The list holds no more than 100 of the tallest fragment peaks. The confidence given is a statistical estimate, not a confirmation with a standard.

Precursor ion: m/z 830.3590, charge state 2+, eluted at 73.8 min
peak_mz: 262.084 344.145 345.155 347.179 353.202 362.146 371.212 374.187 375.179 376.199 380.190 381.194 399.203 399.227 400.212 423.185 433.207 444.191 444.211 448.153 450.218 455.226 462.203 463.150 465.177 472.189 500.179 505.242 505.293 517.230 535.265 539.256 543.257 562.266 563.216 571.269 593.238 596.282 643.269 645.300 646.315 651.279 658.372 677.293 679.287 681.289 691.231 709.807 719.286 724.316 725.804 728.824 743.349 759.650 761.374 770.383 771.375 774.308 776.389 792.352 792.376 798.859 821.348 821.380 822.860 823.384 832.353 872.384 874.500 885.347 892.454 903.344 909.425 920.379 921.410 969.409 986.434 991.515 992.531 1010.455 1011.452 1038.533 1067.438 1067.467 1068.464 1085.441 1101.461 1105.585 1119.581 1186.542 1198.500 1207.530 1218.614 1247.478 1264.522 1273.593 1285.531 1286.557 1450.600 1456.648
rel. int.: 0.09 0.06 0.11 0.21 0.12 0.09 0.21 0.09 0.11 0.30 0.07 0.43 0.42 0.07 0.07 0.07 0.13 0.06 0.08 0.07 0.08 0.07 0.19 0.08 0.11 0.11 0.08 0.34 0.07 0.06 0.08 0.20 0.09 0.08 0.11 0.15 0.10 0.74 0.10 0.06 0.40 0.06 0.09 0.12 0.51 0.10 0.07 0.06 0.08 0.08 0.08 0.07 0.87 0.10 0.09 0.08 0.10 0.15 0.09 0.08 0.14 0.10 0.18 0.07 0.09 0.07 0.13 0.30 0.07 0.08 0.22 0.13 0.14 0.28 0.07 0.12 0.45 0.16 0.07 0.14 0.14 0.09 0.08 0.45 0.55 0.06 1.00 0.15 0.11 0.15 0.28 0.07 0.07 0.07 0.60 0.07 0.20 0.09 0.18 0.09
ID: GM(ox)GLSMGSMIC(pam)GWDK (prob. 99%)
Molecular formula: C68H110N18O22S4
Theoretical neutral mass: 1658.6925 Da
Precursor error: +6.6 ppm
Matched intensity: 22%
Cleavages seen: 8 of 14
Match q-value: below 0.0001
Protein match: Proteasome subunit beta type-8 (PSMB8, P28062)
Position in protein: 164-178
Observed mass: 1658.703 Da
Order taken from the database: G1-G3, S8-M9, G12-K15
Fragment annotation:
505.24: y4+
679.29: y5+
792.38: y6+
1010.46: y8+
1067.47: y9+
1198.50: y10+
1285.53: y11+
643.27: y11++
262.08: b3+
462.20: b5+
593.24: b6+
444.19: b5-H2O+
719.29: b8-H2O+
821.35: parent-H2O++
1011.45: y8+ M+1
1068.46: y9+ M+1

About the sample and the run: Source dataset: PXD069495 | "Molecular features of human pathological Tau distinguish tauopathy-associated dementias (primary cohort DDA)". Sample source (organism): Homo sapiens. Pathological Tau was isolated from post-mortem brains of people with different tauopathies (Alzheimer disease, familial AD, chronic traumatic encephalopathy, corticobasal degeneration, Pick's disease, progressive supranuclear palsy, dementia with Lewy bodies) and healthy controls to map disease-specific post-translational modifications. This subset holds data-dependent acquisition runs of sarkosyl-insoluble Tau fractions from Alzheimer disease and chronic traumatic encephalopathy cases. Recorded for this sample: material: cerebral cortex; clinical group: Alzheimer disease; extract: sarkosyl-insoluble fraction. enzyme=trypsin. Mass spectrometer: timsTOF Pro.